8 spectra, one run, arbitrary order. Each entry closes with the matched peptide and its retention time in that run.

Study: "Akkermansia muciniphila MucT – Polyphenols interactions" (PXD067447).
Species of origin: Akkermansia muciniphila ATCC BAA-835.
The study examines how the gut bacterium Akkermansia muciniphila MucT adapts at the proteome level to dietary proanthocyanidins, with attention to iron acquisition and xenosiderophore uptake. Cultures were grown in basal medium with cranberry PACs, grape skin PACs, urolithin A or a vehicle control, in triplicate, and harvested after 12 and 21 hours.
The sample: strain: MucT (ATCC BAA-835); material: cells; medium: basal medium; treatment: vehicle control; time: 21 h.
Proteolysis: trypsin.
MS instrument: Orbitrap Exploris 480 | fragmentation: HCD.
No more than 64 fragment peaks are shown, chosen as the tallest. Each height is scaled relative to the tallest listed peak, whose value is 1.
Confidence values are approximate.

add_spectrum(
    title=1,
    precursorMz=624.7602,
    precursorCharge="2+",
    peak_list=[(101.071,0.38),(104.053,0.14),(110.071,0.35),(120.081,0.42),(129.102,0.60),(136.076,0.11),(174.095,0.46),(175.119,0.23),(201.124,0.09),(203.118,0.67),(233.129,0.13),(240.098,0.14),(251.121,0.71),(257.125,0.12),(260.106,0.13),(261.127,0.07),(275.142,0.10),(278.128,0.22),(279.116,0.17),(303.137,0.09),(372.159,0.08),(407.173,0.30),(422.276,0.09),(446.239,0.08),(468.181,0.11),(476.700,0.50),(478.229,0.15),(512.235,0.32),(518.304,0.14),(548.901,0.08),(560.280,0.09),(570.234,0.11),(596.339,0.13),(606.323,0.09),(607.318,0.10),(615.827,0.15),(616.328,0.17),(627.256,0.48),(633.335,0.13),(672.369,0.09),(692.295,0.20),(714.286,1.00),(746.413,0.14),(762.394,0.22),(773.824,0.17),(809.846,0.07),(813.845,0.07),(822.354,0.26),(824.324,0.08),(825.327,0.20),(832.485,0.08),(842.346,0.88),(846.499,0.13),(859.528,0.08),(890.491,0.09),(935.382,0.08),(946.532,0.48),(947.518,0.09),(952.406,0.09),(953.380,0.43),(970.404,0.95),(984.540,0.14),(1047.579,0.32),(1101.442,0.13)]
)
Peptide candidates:
1. FMQQSGYECR: 99%
Assigned peaks: imm Q 101.07; imm M 104.05; imm F 120.08; imm Y 136.08; y1 175.12; a2 251.12; internal QQ 257.13; internal MQ 260.11; y2 278.13; b2 279.12; b3 407.17; y8-H2O^2+ 476.70; y4 570.23; y5 627.26; y6 714.29; b7-NH3 825.33; b7 842.35; b8-H2O 953.38; y8 970.40; y9 1101.44
Retention time: 16.7 min

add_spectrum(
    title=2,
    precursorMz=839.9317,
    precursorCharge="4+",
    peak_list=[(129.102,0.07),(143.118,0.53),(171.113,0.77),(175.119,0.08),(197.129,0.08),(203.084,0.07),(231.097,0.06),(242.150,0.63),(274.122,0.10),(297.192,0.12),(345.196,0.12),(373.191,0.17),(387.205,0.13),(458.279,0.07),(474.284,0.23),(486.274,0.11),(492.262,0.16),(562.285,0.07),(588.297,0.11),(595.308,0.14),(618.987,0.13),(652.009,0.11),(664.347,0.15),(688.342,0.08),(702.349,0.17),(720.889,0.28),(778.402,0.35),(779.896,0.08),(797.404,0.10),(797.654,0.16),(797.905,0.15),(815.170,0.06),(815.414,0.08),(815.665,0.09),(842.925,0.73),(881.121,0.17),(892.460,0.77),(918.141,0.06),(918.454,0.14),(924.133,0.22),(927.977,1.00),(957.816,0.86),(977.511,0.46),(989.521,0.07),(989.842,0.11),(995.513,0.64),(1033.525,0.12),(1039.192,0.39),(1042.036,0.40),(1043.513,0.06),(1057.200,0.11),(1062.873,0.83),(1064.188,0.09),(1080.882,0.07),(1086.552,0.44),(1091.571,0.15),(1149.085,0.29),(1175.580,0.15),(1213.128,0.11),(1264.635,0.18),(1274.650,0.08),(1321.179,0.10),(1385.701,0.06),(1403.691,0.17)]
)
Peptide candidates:
1. VAAMLTELCKDVEVAVEDISKETRHDLWR: 99%
Assigned peaks: a2 143.12; b2 171.11; y1 175.12; internal AM 203.08; internal TE 231.10; b3 242.15; internal AAM 274.12; a4 345.20; b4 373.19; internal AAML 387.21; a5 458.28; y3 474.28; b5 486.27; y7^2+ 492.26; y13^3+ 562.29; b11^2+ 588.30; y14^3+ 595.31; y15^3+ 618.99; y16^3+ 652.01; y10^2+ 664.35; b13^2+ 702.35; y11^2+ 720.89; y12^2+ 778.40; y27^4+ 797.40; y27^4+ isotope 797.65; y27^4+ 2nd isotope 797.91; y13^2+ 842.93; y22^3+ 881.12; y14^2+ 892.46; y23^3+ 924.13; y15^2+ 927.98; y24^3+ 957.82; y16^2+ 977.51; y25^3+ 995.51; y17-NH3^2+ 1033.53; y26^3+ 1039.19; y17^2+ 1042.04; y27^3+ 1062.87; y28^3+ 1086.55; y18^2+ 1091.57; y19^2+ 1149.09; b11 1175.58; y20^2+ 1213.13; y21^2+ 1264.64; b12 1274.65; y22^2+ 1321.18; y23^2+ 1385.70; b13 1403.69
Retention time: 56.2 min

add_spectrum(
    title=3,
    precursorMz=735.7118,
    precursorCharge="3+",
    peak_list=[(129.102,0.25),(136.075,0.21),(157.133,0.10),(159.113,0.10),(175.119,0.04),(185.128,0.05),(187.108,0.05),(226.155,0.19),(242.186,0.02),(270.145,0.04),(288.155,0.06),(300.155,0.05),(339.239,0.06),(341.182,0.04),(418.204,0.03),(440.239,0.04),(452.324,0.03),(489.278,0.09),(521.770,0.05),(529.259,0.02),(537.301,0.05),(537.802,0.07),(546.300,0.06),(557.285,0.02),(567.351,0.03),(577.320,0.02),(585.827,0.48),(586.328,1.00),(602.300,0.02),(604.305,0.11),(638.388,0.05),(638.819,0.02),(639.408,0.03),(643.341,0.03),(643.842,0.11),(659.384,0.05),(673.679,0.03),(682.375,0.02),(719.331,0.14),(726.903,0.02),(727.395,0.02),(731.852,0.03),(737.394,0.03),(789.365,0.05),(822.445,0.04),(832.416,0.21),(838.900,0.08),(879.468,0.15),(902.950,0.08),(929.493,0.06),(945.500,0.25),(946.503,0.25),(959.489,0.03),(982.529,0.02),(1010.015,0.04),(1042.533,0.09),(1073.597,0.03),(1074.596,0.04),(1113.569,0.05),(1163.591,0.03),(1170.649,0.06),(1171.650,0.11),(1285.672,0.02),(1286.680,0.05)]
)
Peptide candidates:
1. SVTLKVDGEYAYGYLKNER: 99%
Assigned peaks: imm Y 136.08; a2 159.11; y1 175.12; b2 187.11; b3-H2O 270.15; b3 288.16; y3 418.20; y7^2+ 440.24; y8^2+ 521.77; y4 546.30; y9^2+ 557.29; y10^2+ 638.82; y5 659.38; y17^3+ 673.68; y12^2+ 731.85; y13^2+ 789.37; y6 822.45; y14^2+ 838.90; y7 879.47; y15^2+ 902.95; b9 929.49; y16^2+ 959.49; y17^2+ 1010.02; y8 1042.53; y9 1113.57; b11 1163.59
Further peaks fit a co-eluting peptide: AIDPKLIDDLNSR (2+), giving b2 185.13; b3 300.16; y4 489.28; y5 604.31; b6 638.39; y6 719.33; y7 832.42; y8 945.50; y9 1073.60; y10 1170.65; y11 1285.67
Retention time: 27.8 min

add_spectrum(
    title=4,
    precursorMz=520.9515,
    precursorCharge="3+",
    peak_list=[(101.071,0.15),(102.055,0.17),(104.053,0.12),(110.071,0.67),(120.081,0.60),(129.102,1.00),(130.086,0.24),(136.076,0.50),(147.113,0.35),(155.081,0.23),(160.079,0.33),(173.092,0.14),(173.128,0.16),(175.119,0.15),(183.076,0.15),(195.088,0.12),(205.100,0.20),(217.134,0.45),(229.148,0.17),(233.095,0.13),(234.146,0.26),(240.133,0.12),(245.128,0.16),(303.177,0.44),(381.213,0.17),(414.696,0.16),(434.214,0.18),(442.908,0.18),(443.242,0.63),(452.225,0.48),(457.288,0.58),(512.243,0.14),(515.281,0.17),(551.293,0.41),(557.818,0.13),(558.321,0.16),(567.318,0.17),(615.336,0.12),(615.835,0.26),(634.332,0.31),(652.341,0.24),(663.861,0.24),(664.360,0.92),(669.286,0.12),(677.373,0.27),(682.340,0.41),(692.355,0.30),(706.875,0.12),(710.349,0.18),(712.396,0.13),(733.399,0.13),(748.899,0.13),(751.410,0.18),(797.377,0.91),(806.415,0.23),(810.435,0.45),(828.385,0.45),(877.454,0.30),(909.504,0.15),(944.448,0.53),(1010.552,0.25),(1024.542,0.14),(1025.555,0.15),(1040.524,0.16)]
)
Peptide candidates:
1. HGGSIVTVKDSVFSK: 99%
Assigned peaks: imm H 110.07; imm F 120.08; y1-H2O 129.10; y1-NH3 130.09; y1 147.11; b2 195.09; y2 234.15; y3 381.21; b5-H2O 434.21; b5 452.23; precursor-NH3^3+ 515.28; b6 551.29; y5 567.32; b7-H2O 634.33; b7 652.34; b13^2+ 664.36; y6 682.34; y14^2+ 712.40; b8-H2O 733.40; b8 751.41; y7 810.44; y8 909.50; y9 1010.55
Further peaks fit a co-eluting peptide: EAQGSLLTNKYAEGYPGKR (4+), giving y1 175.12; y4 457.29; y6 677.37; y7 806.42; y8 877.45
Retention time: 20.0 min

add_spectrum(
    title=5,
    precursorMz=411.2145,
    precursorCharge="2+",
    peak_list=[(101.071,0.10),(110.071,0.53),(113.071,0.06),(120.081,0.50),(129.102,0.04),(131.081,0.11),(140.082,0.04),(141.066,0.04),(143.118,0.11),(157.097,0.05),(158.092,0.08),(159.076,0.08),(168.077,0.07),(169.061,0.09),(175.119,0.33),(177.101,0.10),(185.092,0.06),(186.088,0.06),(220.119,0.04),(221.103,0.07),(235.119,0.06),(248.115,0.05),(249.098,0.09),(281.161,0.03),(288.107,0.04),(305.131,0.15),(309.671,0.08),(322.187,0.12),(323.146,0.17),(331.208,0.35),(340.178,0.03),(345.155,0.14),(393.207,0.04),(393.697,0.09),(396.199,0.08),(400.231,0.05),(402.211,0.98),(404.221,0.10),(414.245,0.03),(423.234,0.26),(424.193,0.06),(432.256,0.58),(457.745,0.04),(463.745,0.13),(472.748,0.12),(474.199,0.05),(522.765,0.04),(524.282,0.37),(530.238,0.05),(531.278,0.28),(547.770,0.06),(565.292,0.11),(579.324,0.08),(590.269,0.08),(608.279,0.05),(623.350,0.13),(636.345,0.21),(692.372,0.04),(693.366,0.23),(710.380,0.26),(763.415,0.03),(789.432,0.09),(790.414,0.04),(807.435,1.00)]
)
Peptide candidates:
1. QGGFTGVR: 90%
Assigned peaks: a1 101.07; imm F 120.08; internal GV-CO 129.10; internal TG-CO 131.08; internal TG-H2O 141.07; internal GV 157.10; a2 158.09; internal TG 159.08; b2-H2O 168.08; b2-NH3 169.06; y1 175.12; b2 186.09; y5-H2O^2+ 281.16; y6-H2O^2+ 309.67; y3 331.21; precursor-H2O^2+ 402.21; y4-H2O 414.25; y4 432.26; b5-NH3 474.20; b6-H2O 530.24; y5 579.32; y6 636.35; y7 693.37
Retention time: 12.8 min

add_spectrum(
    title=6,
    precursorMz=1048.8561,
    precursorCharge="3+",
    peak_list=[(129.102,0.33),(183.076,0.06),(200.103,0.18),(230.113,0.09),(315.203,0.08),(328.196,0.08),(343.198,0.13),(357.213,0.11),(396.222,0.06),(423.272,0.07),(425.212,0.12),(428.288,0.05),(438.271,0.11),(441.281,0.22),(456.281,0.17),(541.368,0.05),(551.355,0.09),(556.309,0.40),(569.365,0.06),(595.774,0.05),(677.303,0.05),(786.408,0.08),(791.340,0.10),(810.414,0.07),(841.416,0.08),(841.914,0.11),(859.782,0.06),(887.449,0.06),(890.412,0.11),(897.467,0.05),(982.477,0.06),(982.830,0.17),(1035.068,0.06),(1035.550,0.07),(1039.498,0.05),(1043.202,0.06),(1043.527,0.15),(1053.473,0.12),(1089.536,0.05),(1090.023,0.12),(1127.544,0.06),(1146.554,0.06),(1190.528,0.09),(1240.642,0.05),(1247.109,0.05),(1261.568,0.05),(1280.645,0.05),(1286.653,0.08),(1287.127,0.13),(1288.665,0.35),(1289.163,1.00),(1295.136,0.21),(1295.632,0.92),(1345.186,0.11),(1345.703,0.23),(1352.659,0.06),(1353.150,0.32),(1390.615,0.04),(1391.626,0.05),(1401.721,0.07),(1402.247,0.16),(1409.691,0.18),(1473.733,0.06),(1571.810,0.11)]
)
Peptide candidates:
1. AQKLDPSNLTIQFNLAEAHYVNHDYSR: 99%
Assigned peaks: b2-NH3 183.08; b2 200.10; b3 328.20; internal TIQ 343.20; internal KLD 357.21; b4-H2O 423.27; y3 425.21; b4 441.28; internal LTIQ 456.28; b5 556.31; y9^2+ 595.77; y5 677.30; y6 791.34; y7 890.41; y8 1053.47; y18^2+ 1089.54; y9 1190.53; y10 1261.57; y22^2+ 1295.14; y23^2+ 1352.66; y11 1390.62; y11 isotope 1391.63
Retention time: 33.3 min

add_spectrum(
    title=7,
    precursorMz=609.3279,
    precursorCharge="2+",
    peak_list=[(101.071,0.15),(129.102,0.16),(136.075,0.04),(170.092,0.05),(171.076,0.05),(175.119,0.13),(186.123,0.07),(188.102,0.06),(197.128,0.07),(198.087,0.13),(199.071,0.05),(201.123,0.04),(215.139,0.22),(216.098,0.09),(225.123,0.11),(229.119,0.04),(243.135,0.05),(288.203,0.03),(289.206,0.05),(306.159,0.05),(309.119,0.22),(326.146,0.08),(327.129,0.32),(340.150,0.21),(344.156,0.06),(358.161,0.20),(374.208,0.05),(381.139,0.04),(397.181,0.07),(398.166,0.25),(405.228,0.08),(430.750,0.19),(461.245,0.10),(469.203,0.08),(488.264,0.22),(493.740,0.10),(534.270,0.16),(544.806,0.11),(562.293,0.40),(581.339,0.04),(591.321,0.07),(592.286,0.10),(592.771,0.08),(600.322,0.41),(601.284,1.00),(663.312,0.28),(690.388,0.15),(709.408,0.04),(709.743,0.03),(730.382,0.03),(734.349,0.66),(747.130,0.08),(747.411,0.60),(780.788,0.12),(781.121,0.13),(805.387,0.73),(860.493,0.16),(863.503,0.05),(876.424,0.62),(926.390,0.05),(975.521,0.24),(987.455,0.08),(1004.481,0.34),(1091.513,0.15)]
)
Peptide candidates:
1. ELDLGKTANTR: 99%
Assigned peaks: y1 175.12; a2 215.14; b2-H2O 225.12; b2 243.14; b3-H2O 340.15; b3 358.16; y7^2+ 374.21; y8^2+ 430.75; y4 461.25; y9^2+ 488.26; y10^2+ 544.81; y5 562.29; precursor-H2O^2+ 600.32; y6 690.39; y7-NH3 730.38; y7 747.41; y8 860.49; y9 975.52
Further peaks fit a co-eluting peptide: QSQAAAEEVMR (2+), giving b2 216.10; y2 306.16; b3 344.16; y3 405.23; y4 534.27; y5 663.31; y6 734.35; y7 805.39; y8 876.42; y9 1004.48; y10 1091.51
Retention time: 13.6 min

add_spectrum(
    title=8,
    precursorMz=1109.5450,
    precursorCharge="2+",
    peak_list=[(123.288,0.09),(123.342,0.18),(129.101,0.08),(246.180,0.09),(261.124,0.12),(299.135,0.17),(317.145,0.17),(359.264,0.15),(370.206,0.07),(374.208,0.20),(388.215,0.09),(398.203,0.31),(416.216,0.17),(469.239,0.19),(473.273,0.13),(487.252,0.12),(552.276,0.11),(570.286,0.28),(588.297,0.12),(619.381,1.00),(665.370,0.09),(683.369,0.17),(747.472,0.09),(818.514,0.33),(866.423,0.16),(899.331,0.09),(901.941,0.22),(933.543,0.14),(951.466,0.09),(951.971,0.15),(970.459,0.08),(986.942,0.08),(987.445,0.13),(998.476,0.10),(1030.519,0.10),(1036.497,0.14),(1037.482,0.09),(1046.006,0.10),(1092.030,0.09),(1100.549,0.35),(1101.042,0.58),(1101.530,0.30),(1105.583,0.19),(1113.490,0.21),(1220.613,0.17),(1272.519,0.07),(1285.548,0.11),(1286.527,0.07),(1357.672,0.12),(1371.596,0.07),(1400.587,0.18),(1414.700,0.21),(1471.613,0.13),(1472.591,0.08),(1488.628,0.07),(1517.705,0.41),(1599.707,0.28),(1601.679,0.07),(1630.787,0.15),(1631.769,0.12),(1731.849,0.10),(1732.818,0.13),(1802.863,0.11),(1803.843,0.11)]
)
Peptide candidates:
1. ASGTVATICGHDGDDAKPYLVK: 99%
Assigned peaks: y1-H2O 129.10; y2 246.18; internal PY 261.12; b4-H2O 299.14; b4 317.15; y3 359.26; internal PYL 374.21; b5-H2O 398.20; b5 416.22; b6-H2O 469.24; internal PYLV 473.27; b6 487.25; b7-H2O 570.29; b7 588.30; y5 619.38; b8-H2O 683.37; y6 747.47; y7 818.51; y16^2+ 866.42; y17^2+ 901.94; y8 933.54; y18^2+ 951.47; y18^2+ isotope 951.97; b20^2+ 986.94; b20^2+ isotope 987.45; b11 998.48; y20^2+ 1030.52; b21^2+ 1036.50; precursor-H2O^2+ 1100.55; precursor-NH3^2+ 1101.04; y10 1105.58; b12 1113.49; y11 1220.61; b14 1285.55; y12 1357.67; b15 1400.59; y13 1414.70; b16 1471.61; y14 1517.71; b17 1599.71; y15 1630.79; y16 1731.85; y17 1802.86
Retention time: 23.1 min